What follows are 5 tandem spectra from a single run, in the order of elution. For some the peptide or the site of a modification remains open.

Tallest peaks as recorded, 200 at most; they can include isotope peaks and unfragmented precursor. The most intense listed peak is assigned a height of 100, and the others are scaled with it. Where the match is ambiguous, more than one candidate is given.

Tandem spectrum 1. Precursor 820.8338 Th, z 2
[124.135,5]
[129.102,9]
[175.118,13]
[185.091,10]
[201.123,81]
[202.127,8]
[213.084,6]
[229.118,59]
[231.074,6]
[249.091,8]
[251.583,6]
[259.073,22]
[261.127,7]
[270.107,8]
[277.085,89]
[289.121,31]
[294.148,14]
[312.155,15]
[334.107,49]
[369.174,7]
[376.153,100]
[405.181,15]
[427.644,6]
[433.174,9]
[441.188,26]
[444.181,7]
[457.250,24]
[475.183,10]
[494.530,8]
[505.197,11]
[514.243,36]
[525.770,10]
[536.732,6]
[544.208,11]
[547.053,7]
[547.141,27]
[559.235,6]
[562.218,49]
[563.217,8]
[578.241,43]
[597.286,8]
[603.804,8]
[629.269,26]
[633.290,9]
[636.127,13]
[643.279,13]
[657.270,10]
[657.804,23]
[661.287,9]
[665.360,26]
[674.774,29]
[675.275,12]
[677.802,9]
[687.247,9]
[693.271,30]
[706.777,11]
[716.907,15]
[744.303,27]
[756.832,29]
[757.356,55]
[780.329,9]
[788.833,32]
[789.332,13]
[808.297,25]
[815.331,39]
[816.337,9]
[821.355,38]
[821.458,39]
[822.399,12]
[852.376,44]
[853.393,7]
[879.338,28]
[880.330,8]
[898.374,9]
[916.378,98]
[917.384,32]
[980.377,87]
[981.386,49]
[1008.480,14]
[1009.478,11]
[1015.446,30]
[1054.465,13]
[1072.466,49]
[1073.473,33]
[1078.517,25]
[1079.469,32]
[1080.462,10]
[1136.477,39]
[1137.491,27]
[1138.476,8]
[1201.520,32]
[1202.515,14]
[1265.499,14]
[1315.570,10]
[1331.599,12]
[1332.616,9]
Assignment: DIM[+15.9949]EGVTADDHM[+31.9898]MK
Conf.: 0.50
Also possible: DIM[+15.9949]EGVTADDHMM[+31.9898]K 0.40
Localization is not certain.
Assignments, taking the likeliest candidate:
ion	m/z
y1-H2O	129.10
a2	201.12
a2 isotope	202.13
b2	229.12
y2-NH3	261.13
b3-CH4SO	312.16
int M[+15.9949]EG	334.11
b3	376.15
int M[+15.9949]EGV	433.17
y3	441.19
b4	505.20
b5-H2O	544.21
b5	562.22
b5 isotope	563.22
y4	578.24
b6-CH4SO	597.29
a6	633.29
b6-H2O	643.28
b6	661.29
y5	693.27
y12(2+)	706.78
parent-CH4SO(2+)	788.83
parent-CH4SO(2+) isotope	789.33
y6	808.30
y7	879.34
y8	980.38
y8 isotope	981.39
y9	1079.47
y10	1136.48
y11	1265.50

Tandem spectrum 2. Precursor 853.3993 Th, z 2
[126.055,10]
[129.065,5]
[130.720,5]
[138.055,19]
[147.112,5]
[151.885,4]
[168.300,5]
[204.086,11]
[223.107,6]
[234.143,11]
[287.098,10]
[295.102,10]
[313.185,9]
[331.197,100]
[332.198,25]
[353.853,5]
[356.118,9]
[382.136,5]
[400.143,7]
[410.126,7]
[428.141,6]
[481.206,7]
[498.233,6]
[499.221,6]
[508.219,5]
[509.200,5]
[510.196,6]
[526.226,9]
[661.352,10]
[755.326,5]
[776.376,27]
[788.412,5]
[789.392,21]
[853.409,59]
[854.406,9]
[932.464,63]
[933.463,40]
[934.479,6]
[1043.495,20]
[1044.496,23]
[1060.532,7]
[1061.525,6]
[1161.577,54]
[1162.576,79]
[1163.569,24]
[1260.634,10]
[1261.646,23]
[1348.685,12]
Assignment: ADGN[+0.9840]SVTQGVDTTQPSK
Conf.: 0.85
Also possible: ADGNSVTQGVDTTQPSK at M+1 0.15
Assignments, taking the likeliest candidate:
ion	m/z
y1	147.11
y2	234.14
y3-H2O	313.19
y3	331.20
y3 isotope	332.20
b5-H2O	428.14
y6	661.35
y7	776.38
y9	932.46
y9 isotope	933.46
y10-NH3	1043.50
y10-NH3 isotope	1044.50
y10	1060.53
y11	1161.58
y12	1260.63

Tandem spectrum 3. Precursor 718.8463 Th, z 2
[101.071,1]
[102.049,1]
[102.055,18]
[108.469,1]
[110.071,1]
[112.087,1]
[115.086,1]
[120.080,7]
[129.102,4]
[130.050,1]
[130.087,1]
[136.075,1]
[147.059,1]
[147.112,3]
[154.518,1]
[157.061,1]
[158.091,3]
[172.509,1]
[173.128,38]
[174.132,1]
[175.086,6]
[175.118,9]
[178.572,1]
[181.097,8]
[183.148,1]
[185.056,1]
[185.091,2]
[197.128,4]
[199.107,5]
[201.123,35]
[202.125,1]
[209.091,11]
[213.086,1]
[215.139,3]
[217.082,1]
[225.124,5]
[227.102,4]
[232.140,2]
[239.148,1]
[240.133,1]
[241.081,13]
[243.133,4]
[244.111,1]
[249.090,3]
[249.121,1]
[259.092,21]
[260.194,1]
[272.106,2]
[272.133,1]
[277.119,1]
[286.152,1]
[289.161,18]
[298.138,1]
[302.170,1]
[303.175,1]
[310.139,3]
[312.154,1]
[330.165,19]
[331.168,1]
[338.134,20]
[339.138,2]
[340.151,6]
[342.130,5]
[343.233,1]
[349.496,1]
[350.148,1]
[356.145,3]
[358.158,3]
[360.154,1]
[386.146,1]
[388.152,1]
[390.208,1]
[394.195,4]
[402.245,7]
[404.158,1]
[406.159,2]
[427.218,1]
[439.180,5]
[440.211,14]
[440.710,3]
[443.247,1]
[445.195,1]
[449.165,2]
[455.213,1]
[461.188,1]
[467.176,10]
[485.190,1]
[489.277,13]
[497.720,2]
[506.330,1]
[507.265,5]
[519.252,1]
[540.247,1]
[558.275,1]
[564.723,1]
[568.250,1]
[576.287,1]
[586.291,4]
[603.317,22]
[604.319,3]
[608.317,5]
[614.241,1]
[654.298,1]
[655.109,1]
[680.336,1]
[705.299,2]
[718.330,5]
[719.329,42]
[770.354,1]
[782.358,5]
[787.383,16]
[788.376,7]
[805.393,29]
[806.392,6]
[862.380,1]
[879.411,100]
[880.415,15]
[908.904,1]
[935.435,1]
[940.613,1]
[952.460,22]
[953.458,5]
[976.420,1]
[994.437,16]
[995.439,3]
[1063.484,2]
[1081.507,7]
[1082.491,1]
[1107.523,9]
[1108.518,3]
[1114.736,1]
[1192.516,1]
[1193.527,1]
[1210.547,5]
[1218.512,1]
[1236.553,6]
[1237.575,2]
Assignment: SLELDPC[+71.0371]TGFQR
Conf.: 0.90
Species: Mus musculus
Assignments:
ion	m/z
immonium Q	101.07
immonium E	102.06
immonium R-NH3	112.09
immonium F	120.08
y1-NH3	158.09
a2	173.13
a2 isotope	174.13
y1	175.12
int DP-CO	185.09
b2	201.12
b2 isotope	202.13
int DP	213.09
int LE-CO	215.14
int LE-H2O	225.12
int LE	243.13
int PC[+71.0371]-CO	244.11
int PC[+71.0371]	272.11
y2-NH3	286.15
a3	302.17
b3-H2O	312.15
b3	330.17
b3 isotope	331.17
int ELD-H2O	340.15
int ELD	358.16
y7(2+)	440.21
y7(2+) isotope	440.71
b4	443.25
int ELDP	455.21
y8(2+)	497.72
y4	507.27
b5	558.28
y5	608.32
int PC[+71.0371]TGFQ	705.30
y6	782.36
y7-NH3	862.38
y7	879.41
y7 isotope	880.42
y8-H2O	976.42
y8	994.44
y8 isotope	995.44
y9	1107.52
y9 isotope	1108.52
y10	1236.55

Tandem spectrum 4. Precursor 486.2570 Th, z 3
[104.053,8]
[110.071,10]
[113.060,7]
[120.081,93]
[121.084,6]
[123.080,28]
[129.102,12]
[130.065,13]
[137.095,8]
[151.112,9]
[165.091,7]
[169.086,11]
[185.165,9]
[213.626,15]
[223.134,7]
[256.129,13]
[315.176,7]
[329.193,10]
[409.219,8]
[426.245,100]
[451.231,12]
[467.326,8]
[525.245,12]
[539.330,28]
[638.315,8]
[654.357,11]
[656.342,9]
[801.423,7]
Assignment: PASWTLFDLPGPR
Conf.: 0.99
Species: Mus musculus
Assignments:
ion	m/z
immonium F	120.08
immonium F isotope	121.08
y4(2+)	213.63
b3	256.13
y3	329.19
y4-NH3	409.22
y4	426.25
b5-H2O	525.25
y5	539.33
y6	654.36
b6	656.34
y7	801.42

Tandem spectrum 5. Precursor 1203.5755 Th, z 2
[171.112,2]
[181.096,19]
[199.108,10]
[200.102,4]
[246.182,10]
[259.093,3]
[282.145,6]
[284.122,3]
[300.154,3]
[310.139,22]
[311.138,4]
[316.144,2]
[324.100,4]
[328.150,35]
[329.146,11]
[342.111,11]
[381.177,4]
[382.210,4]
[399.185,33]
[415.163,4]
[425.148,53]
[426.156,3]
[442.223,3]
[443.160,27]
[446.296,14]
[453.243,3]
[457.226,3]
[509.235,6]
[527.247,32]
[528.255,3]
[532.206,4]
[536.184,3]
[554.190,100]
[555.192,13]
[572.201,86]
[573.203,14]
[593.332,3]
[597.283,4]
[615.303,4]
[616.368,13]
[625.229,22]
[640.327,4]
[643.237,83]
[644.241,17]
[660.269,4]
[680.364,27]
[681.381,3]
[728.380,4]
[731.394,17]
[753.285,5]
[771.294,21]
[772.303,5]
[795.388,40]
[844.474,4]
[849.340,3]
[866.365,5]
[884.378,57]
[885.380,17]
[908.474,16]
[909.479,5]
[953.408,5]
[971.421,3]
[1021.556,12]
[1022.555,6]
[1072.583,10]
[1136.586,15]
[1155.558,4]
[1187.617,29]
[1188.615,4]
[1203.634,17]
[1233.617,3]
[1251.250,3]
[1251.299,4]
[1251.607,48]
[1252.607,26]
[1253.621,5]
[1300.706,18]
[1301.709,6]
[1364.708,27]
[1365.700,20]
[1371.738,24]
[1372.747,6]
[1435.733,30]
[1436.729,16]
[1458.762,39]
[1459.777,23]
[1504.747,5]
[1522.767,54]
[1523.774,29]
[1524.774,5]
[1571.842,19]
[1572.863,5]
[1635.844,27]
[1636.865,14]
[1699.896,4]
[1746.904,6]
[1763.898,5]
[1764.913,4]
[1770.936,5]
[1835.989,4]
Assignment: C[+39.9949]TPTEAQLSAIDDLIDSM[+15.9949]SLVK
Conf.: 0.70
Also possible: something else 0.30
Assignments:
ion	m/z
int TP-CO	171.11
int TP-H2O	181.10
int TP	199.11
int AQ	200.10
y2	246.18
int TPT-H2O	282.15
int TPT	300.15
int PTE-H2O	310.14
b3-H2O	324.10
int PTE	328.15
int EAQ	329.15
b3	342.11
int PTEA	399.19
a4	415.16
b4-H2O	425.15
b4	443.16
y4	446.30
int IDDL	457.23
int PTEAQ	527.25
int PTEAQ isotope	528.26
b5-H2O	554.19
b5-H2O isotope	555.19
b5	572.20
b5 isotope	573.20
y5	593.33
y6-CH4SO	616.37
b6-H2O	625.23
int PTEAQL	640.33
b6	643.24
b6 isotope	644.24
y6	680.36
y7-CH4SO	731.39
b7-H2O	753.29
b7	771.29
b7 isotope	772.30
y7	795.39
y8-CH4SO	844.47
b8-H2O	866.37
b8	884.38
b8 isotope	885.38
y8	908.47
y8 isotope	909.48
b9-H2O	953.41
b9	971.42
y9	1021.56
y9 isotope	1022.56
y10-CH4SO	1072.58
y10	1136.59
y11-CH4SO	1187.62
y11-CH4SO isotope	1188.62
y11	1251.61
y11 isotope	1252.61
y11 2nd isotope	1253.62
y12-CH4SO	1300.71
y12-CH4SO isotope	1301.71
y12	1364.71
y12 isotope	1365.70
y13-CH4SO	1371.74
y13-CH4SO isotope	1372.75
y13	1435.73
y13 isotope	1436.73
y14-CH4SO	1458.76
y14-CH4SO isotope	1459.78
y14-H2O	1504.75
y14	1522.77
y14 isotope	1523.77
y14 2nd isotope	1524.77
y15-CH4SO	1571.84
y15	1635.84
y16	1763.90
y16 isotope	1764.91
y17-CH4SO	1770.94

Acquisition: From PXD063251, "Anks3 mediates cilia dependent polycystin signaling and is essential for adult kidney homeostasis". The sample was sourced from Mus musculus. Experimental condition: strain: Pkd1 flox/flox; Pax8rtTA; TetOCre; material: primary kidney cell culture; extract: anti-Anks3 immunoprecipitate, 75 kDa gel band. Digestion protease: trypsin. Tandem mass spectra were obtained on Q Exactive Plus.